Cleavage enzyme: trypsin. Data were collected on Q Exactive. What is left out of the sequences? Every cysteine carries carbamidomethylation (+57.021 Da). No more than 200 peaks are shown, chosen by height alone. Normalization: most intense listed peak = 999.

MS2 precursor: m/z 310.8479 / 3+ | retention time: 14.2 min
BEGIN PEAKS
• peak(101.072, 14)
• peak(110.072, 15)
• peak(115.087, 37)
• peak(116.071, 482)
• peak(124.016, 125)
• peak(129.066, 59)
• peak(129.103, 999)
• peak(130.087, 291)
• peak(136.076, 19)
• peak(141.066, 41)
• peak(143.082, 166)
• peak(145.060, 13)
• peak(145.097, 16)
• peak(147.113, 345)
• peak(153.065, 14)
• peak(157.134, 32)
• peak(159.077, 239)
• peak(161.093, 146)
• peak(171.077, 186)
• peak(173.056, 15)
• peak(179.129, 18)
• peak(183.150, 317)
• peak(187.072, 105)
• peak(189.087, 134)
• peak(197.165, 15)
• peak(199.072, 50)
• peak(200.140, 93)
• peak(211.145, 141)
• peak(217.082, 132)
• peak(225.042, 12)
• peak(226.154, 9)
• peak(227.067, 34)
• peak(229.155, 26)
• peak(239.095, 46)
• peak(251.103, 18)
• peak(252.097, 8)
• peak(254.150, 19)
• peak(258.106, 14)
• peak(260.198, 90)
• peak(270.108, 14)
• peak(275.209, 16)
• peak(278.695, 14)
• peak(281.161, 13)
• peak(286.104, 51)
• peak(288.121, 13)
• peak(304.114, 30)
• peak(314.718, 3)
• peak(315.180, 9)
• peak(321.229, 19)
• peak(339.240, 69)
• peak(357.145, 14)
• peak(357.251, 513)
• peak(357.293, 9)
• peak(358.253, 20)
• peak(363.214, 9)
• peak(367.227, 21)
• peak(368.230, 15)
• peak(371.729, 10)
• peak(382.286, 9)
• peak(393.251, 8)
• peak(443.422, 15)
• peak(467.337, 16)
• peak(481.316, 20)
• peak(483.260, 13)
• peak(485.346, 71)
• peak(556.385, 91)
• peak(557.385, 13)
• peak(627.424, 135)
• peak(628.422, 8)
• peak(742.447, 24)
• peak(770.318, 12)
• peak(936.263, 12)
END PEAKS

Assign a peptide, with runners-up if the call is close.
STDAAKPIK (confidence 0.99)

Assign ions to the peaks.
129.103	y1-H2O
130.087	y1-NH3
147.113	y1
161.093	a2
171.077	b2-H2O
179.129	y3 2+
189.087	b2
260.198	y2
270.108	internal-TDA-H2O
278.695	y5 2+
286.104	b3-H2O
288.121	internal-TDA
304.114	b3
339.240	y3-H2O
357.145	b4-H2O
357.251	y3
358.253	y3 isotope
363.214	y7-NH3 2+
368.230	internal-AAKP
371.729	y7 2+
467.337	y4-H2O
485.346	y4
556.385	y5
557.385	y5 isotope
627.424	y6
628.422	y6 isotope
742.447	y7

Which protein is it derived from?
Glyceraldehyde-3-phosphate dehydrogenase (HMPREF9195_01187, A0AA87NQA6, Treponema medium), residues 131 to 139.

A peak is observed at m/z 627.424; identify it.
The peak at m/z 627.424 is y6: the last 6 residues (AAKPIK), charge 1+.

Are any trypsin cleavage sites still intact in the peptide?
No site was missed.